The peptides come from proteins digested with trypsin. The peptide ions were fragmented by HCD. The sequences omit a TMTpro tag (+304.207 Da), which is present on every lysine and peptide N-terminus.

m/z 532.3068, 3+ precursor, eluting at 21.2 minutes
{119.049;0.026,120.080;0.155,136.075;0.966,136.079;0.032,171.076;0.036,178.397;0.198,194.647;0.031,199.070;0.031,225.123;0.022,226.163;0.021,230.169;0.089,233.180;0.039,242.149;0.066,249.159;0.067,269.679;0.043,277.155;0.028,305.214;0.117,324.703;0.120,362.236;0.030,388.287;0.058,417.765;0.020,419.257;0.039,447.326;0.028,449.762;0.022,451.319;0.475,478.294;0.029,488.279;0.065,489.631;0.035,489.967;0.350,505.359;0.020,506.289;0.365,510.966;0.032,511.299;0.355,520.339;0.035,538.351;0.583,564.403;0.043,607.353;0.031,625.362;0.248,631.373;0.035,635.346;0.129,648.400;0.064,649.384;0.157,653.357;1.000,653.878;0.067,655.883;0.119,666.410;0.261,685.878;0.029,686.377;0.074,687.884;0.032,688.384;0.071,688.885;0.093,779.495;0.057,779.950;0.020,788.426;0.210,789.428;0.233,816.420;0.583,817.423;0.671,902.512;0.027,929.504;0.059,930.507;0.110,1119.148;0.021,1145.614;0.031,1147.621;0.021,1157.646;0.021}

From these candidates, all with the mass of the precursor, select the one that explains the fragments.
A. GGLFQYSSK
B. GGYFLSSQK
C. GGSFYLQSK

Candidate C. Match counts for b and y ions: 6 for A, 6 for B and 12 for C.

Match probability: 0.99
Peak identities:
ion	m/z
y1	451.319
y1++	226.163
y2	538.351
y2++	269.679
y3	666.410
y4	779.495
b1	362.236
b2	419.257
b3	506.289
b4	653.357
b5	816.420
b6	929.504
y2-H2O	520.339
y3-H2O	648.400
y3-NH3	649.384
y3-H2O++	324.703
b3-H2O	488.279
b4-H2O	635.346
a3	478.294
a4	625.362
a5	788.426
int LQ	242.149
int YL-CO	249.159
int YL	277.155
imm F	120.080
imm Y	136.075
intact tag	305.214